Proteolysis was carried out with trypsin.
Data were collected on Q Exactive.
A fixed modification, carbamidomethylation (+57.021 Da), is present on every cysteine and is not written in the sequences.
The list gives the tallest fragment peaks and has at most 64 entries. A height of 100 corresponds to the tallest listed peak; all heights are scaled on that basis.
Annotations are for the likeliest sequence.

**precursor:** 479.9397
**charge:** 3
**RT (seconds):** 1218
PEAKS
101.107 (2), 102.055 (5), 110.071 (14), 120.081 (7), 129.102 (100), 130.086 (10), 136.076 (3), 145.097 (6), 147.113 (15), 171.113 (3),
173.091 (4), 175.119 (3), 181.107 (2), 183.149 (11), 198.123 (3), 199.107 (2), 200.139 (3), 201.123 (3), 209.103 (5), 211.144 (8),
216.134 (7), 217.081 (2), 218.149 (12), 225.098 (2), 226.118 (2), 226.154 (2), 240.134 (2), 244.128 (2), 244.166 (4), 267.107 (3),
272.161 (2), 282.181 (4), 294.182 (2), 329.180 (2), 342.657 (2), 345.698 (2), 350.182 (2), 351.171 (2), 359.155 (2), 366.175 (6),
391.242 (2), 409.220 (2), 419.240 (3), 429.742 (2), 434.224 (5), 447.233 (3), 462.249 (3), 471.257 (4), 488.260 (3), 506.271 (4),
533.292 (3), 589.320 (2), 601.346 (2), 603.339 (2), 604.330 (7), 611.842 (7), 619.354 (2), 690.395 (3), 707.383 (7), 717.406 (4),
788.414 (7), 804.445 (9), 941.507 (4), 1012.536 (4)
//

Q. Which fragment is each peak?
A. 129.102: y1-H2O, 147.113: y1, 110.071: imm. H, 218.149: y2, 130.086: y1-NH3, 804.445: y8, 611.842: y12++, 216.134: b2, 604.330: y6, 102.055: imm. E, 434.224: y4, 209.103: y4-NH3++, 941.507: y9, 471.257: y9++, 717.406: y7, 1012.536: y10, 282.181: PLA internal, 506.271: PLAHS internal, 198.123: b2-H2O, 201.123: y2-NH3, 200.139: y2-H2O, 462.249: y9-H2O++, 533.292: y5, 419.240: PLAH internal, 409.220: LAHS internal, 199.107: b2-NH3, 329.180: y3-H2O, 101.107: imm. K, 272.161: SIA internal, 619.354: PLAHSI internal

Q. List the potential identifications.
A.
1) SKPLAHSIAVSEAK - 99%